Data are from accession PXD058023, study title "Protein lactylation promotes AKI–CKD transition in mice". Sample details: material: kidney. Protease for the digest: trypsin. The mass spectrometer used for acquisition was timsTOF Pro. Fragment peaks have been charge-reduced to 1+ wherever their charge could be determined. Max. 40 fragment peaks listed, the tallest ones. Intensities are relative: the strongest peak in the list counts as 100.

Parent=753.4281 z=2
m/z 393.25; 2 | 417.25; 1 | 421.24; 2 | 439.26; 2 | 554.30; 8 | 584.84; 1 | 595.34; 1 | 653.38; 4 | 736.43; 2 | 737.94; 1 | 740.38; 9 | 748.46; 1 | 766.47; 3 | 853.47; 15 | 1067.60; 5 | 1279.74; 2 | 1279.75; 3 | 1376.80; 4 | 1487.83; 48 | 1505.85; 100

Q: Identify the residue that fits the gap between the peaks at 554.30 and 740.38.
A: The step is 186.08; tryptophan (W) has residue mass 186.08 and matches it.

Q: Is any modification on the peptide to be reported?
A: Yes, it has hydroxyisobutyrylation on K5.

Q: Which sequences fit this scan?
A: EPLVK[hydroxyisobutyryl]IWHEIR (90%)

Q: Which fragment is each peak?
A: 421.24 (b4-H2O); 439.26 (b4); 554.30 (y4); 653.38 (b5); 740.38 (y5); 748.46 (b6-H2O); 766.47 (b6); 853.47 (y6); 1067.60 (y7); 1279.75 (y9); 1376.80 (y10); 1505.85 (prec)

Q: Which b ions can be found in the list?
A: b4, b5 and b6.

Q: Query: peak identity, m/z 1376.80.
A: The ion y10 accounts for m/z 1376.80: the last 10 residues (PLVKIWHEIR), charge 1+.